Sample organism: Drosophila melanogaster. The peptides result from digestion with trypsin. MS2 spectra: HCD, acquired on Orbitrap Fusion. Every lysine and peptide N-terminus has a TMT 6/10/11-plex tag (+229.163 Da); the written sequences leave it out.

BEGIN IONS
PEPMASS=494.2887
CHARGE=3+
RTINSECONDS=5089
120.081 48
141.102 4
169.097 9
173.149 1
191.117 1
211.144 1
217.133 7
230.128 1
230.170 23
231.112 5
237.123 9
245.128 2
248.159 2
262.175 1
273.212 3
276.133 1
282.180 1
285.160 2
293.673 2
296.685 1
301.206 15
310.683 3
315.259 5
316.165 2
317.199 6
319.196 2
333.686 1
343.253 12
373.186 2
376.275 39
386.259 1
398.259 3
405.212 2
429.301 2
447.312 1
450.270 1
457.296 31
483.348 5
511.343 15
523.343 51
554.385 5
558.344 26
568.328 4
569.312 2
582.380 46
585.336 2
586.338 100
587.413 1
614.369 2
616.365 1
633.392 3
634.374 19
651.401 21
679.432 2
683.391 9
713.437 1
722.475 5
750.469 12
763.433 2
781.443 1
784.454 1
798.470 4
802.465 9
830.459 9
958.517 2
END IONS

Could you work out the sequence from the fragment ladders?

The neutral mass is 1479.844 Da for the 3+ precursor at m/z 494.2887.

The y ions, taken from the C-terminus, build up from water plus a proton (19.018):
y1 376.275: +357.257 = K(+229.16)
y2 523.343: +147.068 = F
y3 651.401: +128.058 = Q
y4 798.470: +147.069 = F
From the last y ion to the intact peptide (MH+): 682.38 = an unresolved gap

Reading the b ions from the N-terminus, with a proton (1.007) as the start:
b1 343.253: +342.246 = L/I with the terminal +229.16
b2 457.296: +114.043 = N
b3 586.338: +129.042 = E
b4 683.391: +97.053 = P
b5 830.459: +147.068 = F
b6 958.517: +128.058 = Q
Gap from the last b ion to MH+ - H2O: 504.32 = possibly F + K(+229.16) (order not shown)

Match: INEPFQFK, calculated mass 1479.849 Da. Telling L from I takes more than these masses.

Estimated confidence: 99%
Assigned peaks:
  120.081 immonium F
  217.133 internal PF-28
  230.170 intact tag
  245.128 internal PF
  262.175 y2(2+)
  276.133 internal FQ
  315.259 a1
  343.253 b1
  373.186 internal PFQ
  376.275 y1
  429.301 a2
  457.296 b2
  523.343 y2
  558.344 a3
  568.328 b3-18
  569.312 b3-17
  586.338 b3
  633.392 y3-18
  634.374 y3-17
  651.401 y3
  683.391 b4
  781.443 y4-17
  798.470 y4
  802.465 a5
  830.459 b5
  958.517 b6